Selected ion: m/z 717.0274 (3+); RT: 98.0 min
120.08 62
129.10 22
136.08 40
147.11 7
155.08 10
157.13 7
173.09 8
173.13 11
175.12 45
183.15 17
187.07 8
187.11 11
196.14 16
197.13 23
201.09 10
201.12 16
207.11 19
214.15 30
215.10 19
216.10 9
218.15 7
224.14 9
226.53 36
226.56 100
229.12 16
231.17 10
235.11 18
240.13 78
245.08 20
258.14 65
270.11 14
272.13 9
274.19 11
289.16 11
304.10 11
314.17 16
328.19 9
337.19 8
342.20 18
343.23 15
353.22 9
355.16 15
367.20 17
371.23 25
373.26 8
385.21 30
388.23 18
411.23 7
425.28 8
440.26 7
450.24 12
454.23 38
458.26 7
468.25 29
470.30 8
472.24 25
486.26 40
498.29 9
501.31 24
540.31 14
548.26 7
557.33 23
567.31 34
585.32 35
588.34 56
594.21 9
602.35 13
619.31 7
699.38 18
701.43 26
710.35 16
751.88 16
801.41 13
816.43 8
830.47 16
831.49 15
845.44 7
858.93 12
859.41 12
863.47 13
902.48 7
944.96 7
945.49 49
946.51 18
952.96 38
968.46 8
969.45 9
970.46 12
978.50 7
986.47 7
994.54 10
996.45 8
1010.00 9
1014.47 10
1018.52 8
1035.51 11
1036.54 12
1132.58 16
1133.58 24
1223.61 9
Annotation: 175.12 (y1 +R), 274.19 (y2 +V), 373.26 (y3 +V), 501.31 (y4 +Q), 588.34 (y5 +S), 701.43 (y6 +I), 830.47 (y7 +E), 945.49 (y8 +D), 201.09 (b2 +EA), 314.17 (b3 +L), 385.21 (b4 +A), 498.29 (b5 +I), 367.20 (b4-H2O), 173.09 (a2), 470.30 (a5), 136.08 (imm Y)
ID: EALAIYADEDIDEISQVVR, very high, 99%
Modified residues: none | Formula: C93H149N23O35 | Theoretical neutral mass: 2148.0586 Da | Error: +0.8 ppm | Explained intensity: 20% | Bonds covered: 12 of 18 | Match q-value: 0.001 | Protein match: Type I restriction enzyme endonuclease subunit (Ferpe_0555, H9UAZ7) | Species: Fervidobacterium pennivorans | Observed mass: 2148.060 Da | Stretches of unproven order: E1-A2, Y6-I11

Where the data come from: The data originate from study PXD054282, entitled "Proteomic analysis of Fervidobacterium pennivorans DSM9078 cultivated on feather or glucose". The sample is from Fervidobacterium pennivorans DSM 9078. Sample details: strain: DSM 9078; genome: CP003260. The digesting enzyme was trypsin. Measurements were performed with Orbitrap Exploris 480 as the instrument.